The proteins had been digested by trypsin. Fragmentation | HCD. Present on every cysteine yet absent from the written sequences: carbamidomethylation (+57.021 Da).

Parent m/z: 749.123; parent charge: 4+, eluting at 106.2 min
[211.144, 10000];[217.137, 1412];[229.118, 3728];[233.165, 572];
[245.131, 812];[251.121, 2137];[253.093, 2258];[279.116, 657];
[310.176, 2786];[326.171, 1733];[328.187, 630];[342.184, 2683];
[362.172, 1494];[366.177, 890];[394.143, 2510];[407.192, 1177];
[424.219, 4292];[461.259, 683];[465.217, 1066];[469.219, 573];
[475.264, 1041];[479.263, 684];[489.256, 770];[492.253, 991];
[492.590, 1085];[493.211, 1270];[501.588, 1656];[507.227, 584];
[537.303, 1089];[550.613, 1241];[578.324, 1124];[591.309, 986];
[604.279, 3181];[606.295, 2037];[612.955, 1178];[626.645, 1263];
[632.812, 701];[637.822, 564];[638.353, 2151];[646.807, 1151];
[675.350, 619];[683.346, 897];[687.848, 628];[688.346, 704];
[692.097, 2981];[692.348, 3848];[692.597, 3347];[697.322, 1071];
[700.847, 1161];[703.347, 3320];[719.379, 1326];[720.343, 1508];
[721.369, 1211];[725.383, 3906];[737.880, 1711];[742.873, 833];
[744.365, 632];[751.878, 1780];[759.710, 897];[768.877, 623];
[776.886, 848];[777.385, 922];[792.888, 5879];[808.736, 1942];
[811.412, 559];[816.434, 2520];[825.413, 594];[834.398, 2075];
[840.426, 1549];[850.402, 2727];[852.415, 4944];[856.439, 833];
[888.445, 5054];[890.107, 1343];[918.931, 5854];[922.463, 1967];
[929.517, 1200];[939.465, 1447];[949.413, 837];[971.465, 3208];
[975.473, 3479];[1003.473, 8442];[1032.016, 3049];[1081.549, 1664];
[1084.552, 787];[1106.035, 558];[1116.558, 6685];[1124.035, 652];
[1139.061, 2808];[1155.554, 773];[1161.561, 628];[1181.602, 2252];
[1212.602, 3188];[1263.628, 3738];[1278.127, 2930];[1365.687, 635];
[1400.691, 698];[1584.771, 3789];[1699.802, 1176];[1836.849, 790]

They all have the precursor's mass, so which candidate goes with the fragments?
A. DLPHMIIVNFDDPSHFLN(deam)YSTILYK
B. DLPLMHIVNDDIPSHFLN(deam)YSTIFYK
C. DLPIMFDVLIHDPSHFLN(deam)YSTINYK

Answer: C
A count of matched b and y ions gives 5 for A, 10 for B and 36 for C.

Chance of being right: 99%
Marked peaks: 310.176: y2 | 424.219: y3 | 537.303: y4 | 638.353: y5 | 725.383: y6 | 888.445: y7 | 1003.473: y8 | 1116.558: y9 | 1263.628: y10 | 1400.691: y11 | 700.847: y11++ | 744.365: y12++ | 1584.771: y13 | 792.888: y13++ | 1699.802: y14 | 850.402: y14++ | 1836.849: y15 | 918.931: y15++ | 612.955: y15+++ | 975.473: y16++ | 1032.016: y17++ | 688.346: y17+++ | 1081.549: y18++ | 721.369: y18+++ | 1139.061: y19++ | 759.710: y19+++ | 1212.602: y20++ | 808.736: y20+++ | 1278.127: y21++ | 852.415: y21+++ | 890.107: y22+++ | 922.463: y23+++ | 692.097: y23++++ | 229.118: b2 | 326.171: b3 | 939.465: b16++ | 626.645: b16+++ | 407.192: y3-NH3 | 211.144: int(LP) | 217.137: int(IM-CO) | 245.131: int(IM) | 251.121: int(MF-CO) | 253.093: int(HD) | 279.116: int(MF) | 328.187: int(DVL) | 342.184: int(PIM) | 362.172: int(FDV) | 366.177: int(IHD) | 394.143: int(MFD) | 469.219: int(PSHF) | 479.263: int(LIHD) | 489.256: int(PIMF) | 493.211: int(MFDV) | 507.227: int(IMFD) | 604.279: int(PIMFD) | 703.347: int(PIMFDV) | 692.348: y23++++ isotope | 692.597: y23++++ 2nd isotope